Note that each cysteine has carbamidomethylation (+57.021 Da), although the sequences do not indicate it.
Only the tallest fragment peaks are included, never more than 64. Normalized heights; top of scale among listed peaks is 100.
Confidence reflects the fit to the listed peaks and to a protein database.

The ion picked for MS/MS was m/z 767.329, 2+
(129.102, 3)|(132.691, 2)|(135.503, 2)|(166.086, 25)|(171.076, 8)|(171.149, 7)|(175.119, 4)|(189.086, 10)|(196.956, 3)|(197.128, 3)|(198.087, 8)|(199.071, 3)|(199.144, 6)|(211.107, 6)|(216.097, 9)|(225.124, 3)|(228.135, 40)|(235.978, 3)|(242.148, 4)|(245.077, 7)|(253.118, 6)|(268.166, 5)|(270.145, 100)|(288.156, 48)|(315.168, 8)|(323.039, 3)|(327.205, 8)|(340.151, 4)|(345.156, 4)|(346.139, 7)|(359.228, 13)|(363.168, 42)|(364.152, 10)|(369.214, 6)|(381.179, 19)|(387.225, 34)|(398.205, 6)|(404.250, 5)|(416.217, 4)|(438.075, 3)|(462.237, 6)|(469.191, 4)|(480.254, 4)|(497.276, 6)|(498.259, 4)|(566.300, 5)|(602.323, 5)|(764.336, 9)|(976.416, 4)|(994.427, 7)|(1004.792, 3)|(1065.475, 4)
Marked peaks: 175.119 = y1, 764.336 = y7, 994.427 = y9, 1065.475 = y10, 225.124 = b2, 340.151 = b3, 469.191 = b4, 976.416 = y9-H2O, 197.128 = a2
Sequence: [Glu->pyro-Glu]-ELDEATESNEAMGR
Confidence: low, 40%
Close rivals: another sequence or form [low, 60%]
Neutral mass: 1532.643 Da

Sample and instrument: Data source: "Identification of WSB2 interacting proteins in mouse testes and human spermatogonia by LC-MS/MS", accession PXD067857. Species in the dataset: Homo sapiens and Mus musculus. The sample: material: testis lysate; treatment: anti-WSB2 pull-down. The proteins underwent trypsin digestion. Measurements were performed with Orbitrap Fusion Lumos as the instrument. Peaks come from MaxQuant's processed lists, in which most multiply charged fragments are given as 1+.